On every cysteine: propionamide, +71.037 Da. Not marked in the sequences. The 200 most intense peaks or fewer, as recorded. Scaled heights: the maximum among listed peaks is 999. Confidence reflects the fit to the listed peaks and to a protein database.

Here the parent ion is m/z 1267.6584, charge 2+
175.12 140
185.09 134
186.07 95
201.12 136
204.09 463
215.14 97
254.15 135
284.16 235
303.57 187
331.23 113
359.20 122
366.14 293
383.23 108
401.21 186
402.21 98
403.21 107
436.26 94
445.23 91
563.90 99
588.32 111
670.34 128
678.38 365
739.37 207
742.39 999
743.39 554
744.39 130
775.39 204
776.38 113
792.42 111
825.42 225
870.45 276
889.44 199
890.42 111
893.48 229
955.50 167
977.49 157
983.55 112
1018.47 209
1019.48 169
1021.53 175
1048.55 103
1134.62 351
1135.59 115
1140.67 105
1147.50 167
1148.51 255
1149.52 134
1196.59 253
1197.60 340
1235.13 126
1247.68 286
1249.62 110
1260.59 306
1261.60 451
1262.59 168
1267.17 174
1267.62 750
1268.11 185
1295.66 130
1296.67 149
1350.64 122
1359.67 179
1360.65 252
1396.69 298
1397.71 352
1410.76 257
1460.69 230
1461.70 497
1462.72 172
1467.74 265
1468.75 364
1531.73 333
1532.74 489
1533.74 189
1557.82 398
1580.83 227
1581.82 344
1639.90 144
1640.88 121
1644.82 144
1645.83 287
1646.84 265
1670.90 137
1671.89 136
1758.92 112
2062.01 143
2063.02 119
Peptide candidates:
- TLETYQQLFYLLQTNPSYLAK	99%
Modified residues: none | Calculated mass: 2533.3104 Da | Matched intensity: 18% | Protein: IQ motif containing GTPase activating protein 2 (IQGAP2, A0AAA9TLU6) | Position in protein: 885-905 | Precursor neutral mass: 2533.302 Da
Labelled peaks:
* 331.23 = y3
* 678.38 = y6
* 792.42 = y7
* 893.48 = y8
* 1021.53 = y9
* 1134.62 = y10
* 1247.68 = y11
* 1410.76 = y12
* 1557.82 = y13
* 1670.90 = y14
* 215.14 = b2
* 445.23 = b4
* 977.49 = b8
* 201.12 = y2-17
* 775.39 = y7-17
* 955.50 = y16-17^2+
* 1671.89 = y14 isotope

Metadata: The sample under study is from Bos taurus. The sample: strain: German Holstein; material: kidney cortex and medulla; medium: total mixed ration, 15% crude protein. The protein sample was treated with trypsin for digestion. Instrument for these spectra: Q Exactive HF.